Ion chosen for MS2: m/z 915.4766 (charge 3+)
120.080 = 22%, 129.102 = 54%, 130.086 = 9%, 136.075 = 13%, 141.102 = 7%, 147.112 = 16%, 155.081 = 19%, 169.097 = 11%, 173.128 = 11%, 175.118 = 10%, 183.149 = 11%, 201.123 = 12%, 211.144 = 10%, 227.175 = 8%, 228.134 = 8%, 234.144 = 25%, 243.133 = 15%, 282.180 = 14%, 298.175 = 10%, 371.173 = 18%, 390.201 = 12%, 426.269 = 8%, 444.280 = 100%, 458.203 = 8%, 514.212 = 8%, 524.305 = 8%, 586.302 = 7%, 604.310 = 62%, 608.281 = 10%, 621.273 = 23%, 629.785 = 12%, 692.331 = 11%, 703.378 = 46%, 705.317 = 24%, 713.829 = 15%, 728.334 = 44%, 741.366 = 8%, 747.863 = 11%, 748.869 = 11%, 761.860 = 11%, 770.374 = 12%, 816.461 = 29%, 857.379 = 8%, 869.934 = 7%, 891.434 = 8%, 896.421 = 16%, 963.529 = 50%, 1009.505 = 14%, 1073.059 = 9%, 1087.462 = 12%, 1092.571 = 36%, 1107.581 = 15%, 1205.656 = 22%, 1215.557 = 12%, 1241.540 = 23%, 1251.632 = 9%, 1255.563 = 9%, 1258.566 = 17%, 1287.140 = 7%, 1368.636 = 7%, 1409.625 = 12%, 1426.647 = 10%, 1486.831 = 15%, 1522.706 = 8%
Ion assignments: 147.112 y1 +K; 234.144 y2 +S; 444.280 y4 +PL; 604.310 y5 +C[Carbamidomethyl]; 703.378 y6 +V; 816.461 y7 +L; 963.529 y8 +F; 1092.571 y9 +E; 1205.656 y10 +L; 1486.831 y13 +PAL; 1107.581 y19++; 1287.140 y22++ +TEE; 1258.566 b10; 629.785 b10++; 1426.647 b12 +PA; 713.829 b12++; 770.374 b13++ +L; 891.434 b15++ +LE; 129.102 y1-H2O; 130.086 y1-NH3; 426.269 y4-H2O; 586.302 y5-H2O; 514.212 b4-NH3; 1241.540 b10-NH3; 621.273 b10-NH3++; 1409.625 b12-NH3; 705.317 b12-NH3++; 1522.706 b13-NH3; 761.860 b13-NH3++; 141.102 int(PA-CO); 169.097 int(PA); 173.128 int(LS-CO); 183.149 int(PL-CO); 201.123 int(LS); 211.144 int(PL); 227.175 int(LL); 243.133 int(LE); 282.180 int(PAL); 298.175 int(PLS); 371.173 int(C[Carbamidomethyl]PL); 390.201 int(LEF); 458.203 int(C[Carbamidomethyl]PLS); 524.305 int(PALLE); 728.334 int(PPRDFD); 120.080 imm. F
Best hit: [Carbamyl]-KTEEPPRDFDPALLEFLVC[Carbamidomethyl]PLSK [0.99]
Modifications: carbamylation on the N-terminus and carbamidomethylation on C19; Elemental formula: C124H194N30O38S; Error: +6.9 ppm; Protein: Protein preY, mitochondrial (PYURF, Q96I23); Protein's organism: Homo sapiens; Order not shown by the fragments: T2-E4, P5-D10, P11-A12, P20-L21

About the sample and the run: Taxon: Homo sapiens. The sample: clinical group: histologically normal; time: fetal; material: testis; extract: basic reversed-phase peptide fractionation; method: basic reversed-phase fractionation, LTQ Orbitrap Elite; fraction: 14. The sample was digested using trypsin. Fragmented by HCD.